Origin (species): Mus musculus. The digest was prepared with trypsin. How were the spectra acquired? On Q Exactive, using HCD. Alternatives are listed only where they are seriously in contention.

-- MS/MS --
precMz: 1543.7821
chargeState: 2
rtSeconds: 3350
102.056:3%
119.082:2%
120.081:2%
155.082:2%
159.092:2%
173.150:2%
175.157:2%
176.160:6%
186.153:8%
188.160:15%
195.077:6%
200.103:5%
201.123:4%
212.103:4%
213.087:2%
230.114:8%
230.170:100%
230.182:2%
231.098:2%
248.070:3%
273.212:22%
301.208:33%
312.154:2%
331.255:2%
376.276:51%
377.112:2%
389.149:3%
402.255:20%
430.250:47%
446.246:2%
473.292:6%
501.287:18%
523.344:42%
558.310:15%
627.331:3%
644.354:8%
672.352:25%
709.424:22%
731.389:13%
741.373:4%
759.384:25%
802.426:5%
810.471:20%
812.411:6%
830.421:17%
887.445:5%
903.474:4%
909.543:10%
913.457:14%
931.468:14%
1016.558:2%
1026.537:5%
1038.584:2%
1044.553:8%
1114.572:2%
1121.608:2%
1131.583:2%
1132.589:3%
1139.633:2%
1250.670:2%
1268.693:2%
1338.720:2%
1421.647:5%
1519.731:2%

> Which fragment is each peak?
mz,ion
230.17,cleaved tag
376.28,y1
430.25,b2
523.34,y2
301.21,b1
672.35,b5
759.38,b6
273.21,a1
709.42,y3
402.26,a2
810.47,y4
501.29,b3
830.42,b7
558.31,b4
913.46,b8-H2O
931.47,b8
731.39,a6
909.54,y5
644.35,a5
1044.55,b9
230.11,internal TQ
473.29,a3
812.41,b7-H2O
200.10,internal QA
1026.54,b9-H2O
802.43,a7
201.12,internal LS
212.10,internal TQ-H2O
903.47,a8
741.37,b6-H2O
102.06,imm E
389.15,internal C(cam)EV
248.07,internal SC(cam)
1132.59,b10 13C
377.11,internal SC(cam)E
213.09,internal TE-H2O
1038.58,y6
1250.67,y8-NH3
120.08,imm F
159.09,imm W
1338.72,y9
231.10,internal TE
1131.58,b10
1016.56,a9
1519.73,b13
1139.63,y7

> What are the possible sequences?
* (tmt)-AEAGNSATLSC(cam)EVTQAQTEVTWFK(tmt) (almost certain)